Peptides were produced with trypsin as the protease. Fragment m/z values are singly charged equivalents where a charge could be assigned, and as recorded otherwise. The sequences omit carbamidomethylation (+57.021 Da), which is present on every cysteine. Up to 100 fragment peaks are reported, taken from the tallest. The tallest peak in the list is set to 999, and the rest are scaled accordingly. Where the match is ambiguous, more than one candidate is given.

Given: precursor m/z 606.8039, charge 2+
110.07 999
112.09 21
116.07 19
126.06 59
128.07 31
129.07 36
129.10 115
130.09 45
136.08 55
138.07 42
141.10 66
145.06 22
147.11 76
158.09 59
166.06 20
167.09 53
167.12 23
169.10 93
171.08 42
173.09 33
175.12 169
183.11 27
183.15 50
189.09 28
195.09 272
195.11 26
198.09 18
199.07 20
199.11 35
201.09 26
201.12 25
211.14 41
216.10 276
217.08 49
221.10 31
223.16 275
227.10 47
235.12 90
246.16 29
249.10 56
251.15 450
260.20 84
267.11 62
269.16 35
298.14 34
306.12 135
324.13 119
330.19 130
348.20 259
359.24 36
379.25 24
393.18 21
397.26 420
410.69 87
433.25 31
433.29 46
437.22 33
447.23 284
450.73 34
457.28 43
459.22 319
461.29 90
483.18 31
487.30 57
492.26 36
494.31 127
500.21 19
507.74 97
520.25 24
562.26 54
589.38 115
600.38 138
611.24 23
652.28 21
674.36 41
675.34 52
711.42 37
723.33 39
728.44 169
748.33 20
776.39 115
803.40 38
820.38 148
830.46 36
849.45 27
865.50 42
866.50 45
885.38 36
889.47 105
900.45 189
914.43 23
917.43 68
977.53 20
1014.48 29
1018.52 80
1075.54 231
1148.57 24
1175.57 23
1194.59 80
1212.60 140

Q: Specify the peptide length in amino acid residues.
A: The peptide is 12 residues long.

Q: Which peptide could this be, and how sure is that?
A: HGELTIDGSAGR (confidence 99%)

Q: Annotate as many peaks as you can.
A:
  110.07 imm. H
  447.23 y5
  216.10 int(GSA)
  195.09 b2
  1075.54 y11
  175.12 y1
  1212.60 prec
  306.12 b3-H2O
  324.13 b3
  776.39 y8
  889.47 y9
  1018.52 y10
  158.09 y1-NH3
  562.26 y6
  167.09 a2
  675.34 y7
  437.22 b4
  520.25 b5-H2O
  112.09 imm. R-NH3
  198.09 int(GSA-H2O)

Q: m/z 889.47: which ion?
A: mz=889.47; ion=y9; description=the last 9 residues (LTIDGSAGR), charge 1+